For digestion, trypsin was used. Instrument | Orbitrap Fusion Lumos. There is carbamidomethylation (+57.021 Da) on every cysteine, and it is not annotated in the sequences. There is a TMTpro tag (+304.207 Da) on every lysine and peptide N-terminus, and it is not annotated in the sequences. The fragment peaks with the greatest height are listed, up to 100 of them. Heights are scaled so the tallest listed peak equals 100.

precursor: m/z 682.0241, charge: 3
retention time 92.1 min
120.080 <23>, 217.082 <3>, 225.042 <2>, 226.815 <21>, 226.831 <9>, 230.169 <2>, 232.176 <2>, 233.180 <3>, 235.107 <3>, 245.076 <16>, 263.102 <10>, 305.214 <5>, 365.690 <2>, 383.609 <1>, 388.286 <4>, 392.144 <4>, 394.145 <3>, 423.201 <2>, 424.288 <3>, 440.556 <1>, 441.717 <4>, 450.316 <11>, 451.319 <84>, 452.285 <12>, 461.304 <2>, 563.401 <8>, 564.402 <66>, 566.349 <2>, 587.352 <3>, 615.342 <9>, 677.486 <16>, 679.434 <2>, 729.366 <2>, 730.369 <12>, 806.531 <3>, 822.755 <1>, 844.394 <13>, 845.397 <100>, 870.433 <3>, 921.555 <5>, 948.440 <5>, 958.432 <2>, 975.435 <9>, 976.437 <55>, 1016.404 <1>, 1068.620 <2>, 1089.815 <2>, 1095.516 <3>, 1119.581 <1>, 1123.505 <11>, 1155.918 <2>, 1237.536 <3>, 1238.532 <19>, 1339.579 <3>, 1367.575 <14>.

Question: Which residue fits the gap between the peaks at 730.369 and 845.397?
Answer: The residue mass of aspartate (D) is 115.027, which matches the gap of 115.028.

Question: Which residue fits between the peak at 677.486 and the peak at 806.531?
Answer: Here the gap is 129.045, a match for glutamate (E) with its residue mass of 129.043.

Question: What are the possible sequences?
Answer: {"FYDDMFDELLK": "99%"}

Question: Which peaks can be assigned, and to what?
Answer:
120.080,imm(F)
217.082,int(DE-CO)
235.107,int(FD-CO)
245.076,int(DE)
263.102,int(FD)
305.214,cleaved tag
392.144,int(FDE)
424.288,a1
451.319,y1
452.285,b1
564.402,y2
587.352,a2
615.342,b2
677.486,y3
730.369,b3
806.531,y4
845.397,b4
921.555,y5
948.440,a5
958.432,b5-H2O
976.437,b5
1068.620,y6
1095.516,a6
1123.505,b6
1238.532,b7
1339.579,a8
1367.575,b8

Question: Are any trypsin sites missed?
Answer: No missed sites.

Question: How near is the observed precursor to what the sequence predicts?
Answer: The error is -0.8 ppm, given a calculated m/z of 682.0246.

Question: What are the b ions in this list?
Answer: b1, b2, b3, b4, b5, b6, b7 and b8.